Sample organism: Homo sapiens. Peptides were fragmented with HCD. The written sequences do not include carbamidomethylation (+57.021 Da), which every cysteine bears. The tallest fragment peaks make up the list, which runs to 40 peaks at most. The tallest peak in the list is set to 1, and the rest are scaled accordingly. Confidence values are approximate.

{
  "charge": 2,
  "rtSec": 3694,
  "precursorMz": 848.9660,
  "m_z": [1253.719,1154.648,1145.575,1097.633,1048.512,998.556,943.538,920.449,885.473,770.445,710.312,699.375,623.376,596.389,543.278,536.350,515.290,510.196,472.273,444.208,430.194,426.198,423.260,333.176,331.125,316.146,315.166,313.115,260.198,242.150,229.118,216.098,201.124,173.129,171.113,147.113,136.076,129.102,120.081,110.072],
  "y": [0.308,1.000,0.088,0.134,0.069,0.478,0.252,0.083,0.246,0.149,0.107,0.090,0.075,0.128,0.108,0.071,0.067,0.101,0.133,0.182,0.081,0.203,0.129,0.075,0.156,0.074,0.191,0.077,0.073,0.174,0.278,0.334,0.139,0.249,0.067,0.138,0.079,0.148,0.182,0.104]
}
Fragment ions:
147.113 → y1 +K
260.198 → y2 +L
423.260 → y3 +Y
536.350 → y4 +L
623.376 → y5 +S
770.445 → y6 +F
885.473 → y7 +D
998.556 → y8 +I
1097.633 → y9 +V
1154.648 → y10 +G
1253.719 → y11 +V
229.118 → b2 +LD
444.208 → b4 +SQ
543.278 → b5 +V
129.102 → y1-H2O
426.198 → b4-H2O
201.124 → a2
216.098 → int(SQ)
313.115 → int(DSQ-H2O)
315.166 → int(SQV)
331.125 → int(DSQ)
430.194 → int(DSQV)
120.081 → F immonium
136.076 → Y immonium
Likeliest peptide: LDSQVGVIDFSLYLK [0.99]
Mods: none
Elemental formula: C79H125N17O24
Calculated mass: 1695.9083 Da
Backbone bonds with an ion: 12 of 14
Species: Homo sapiens
Measured neutral mass: 1695.917 Da